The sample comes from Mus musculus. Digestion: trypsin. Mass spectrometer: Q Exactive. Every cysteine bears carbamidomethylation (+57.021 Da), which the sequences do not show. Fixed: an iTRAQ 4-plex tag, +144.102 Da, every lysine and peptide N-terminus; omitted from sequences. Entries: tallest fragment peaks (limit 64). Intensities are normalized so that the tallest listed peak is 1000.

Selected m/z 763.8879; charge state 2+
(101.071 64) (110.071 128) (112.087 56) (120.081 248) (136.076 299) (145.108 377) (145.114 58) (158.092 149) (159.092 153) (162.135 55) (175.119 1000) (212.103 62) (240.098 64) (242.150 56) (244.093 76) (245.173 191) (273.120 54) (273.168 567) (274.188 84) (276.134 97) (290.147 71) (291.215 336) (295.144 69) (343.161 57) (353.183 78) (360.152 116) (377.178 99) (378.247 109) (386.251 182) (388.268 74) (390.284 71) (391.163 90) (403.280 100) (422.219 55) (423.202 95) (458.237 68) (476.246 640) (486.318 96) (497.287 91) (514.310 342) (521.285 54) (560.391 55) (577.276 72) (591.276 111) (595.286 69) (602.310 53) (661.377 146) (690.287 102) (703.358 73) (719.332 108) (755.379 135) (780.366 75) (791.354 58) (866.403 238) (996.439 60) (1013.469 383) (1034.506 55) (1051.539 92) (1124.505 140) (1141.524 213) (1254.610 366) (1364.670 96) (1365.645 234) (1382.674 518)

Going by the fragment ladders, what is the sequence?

The uncharged mass of the precursor at m/z 763.8879 (2+) is 1525.761 Da.

In the y series, reading runs from the C-terminus and begins at water plus a proton (19.018):
y1 175.119: +156.101 = R
y2 290.147: +115.028 = D
y3 377.178: +87.031 = S
y4 476.246: +99.068 = V
y5 591.276: +115.030 = D
y6 719.332: +128.056 = Q
y7 866.403: +147.071 = F
y8 1013.469: +147.066 = F
y9 1141.524: +128.055 = Q
y10 1254.610: +113.086 = L/I
From the end of the y ladder to the whole peptide (MH+): 272.16 = Q with the terminal +144.10

b series | from N-terminus | start H+ (1.007):
b1 273.168: +272.161 = Q with the terminal +144.10
b2 386.251: +113.083 = L/I
b3 514.310: +128.059 = Q
b4 661.377: +147.067 = F
b? 1051.539: +390.162 = a gap, not read here

Calculated mass 1525.765 Da; matched peptide QLQFFQDVSDR. Note that the steps do not separate L from I.

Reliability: near certain
Interpreted peaks: 175.119 y1; 476.246 y4; 273.168 b1; 1013.469 y8; 145.108 tag ion; 1254.610 y10; 514.310 b3; 120.081 F immonium; 866.403 y7; 1141.524 y9; 245.173 a1; 386.251 b2; 158.092 y1-NH3; 661.377 b4; 1124.505 y9-NH3; 755.379 parent-NH3^2; 360.152 y3-NH3; 591.276 y5; 719.332 y6; 377.178 y3; 276.134 int QF; 486.318 a3; 423.202 int QFF; 1051.539 b7; 497.287 b3-NH3; 391.163 int FQD; 244.093 int QD; 290.147 y2; 295.144 int FF; 458.237 y4-H2O; 101.071 Q immonium; 996.439 y8-NH3; 343.161 int QDV; 242.150 int LQ; 112.087 R-NH3 immonium; 1034.506 b7-NH3; 273.120 y2-NH3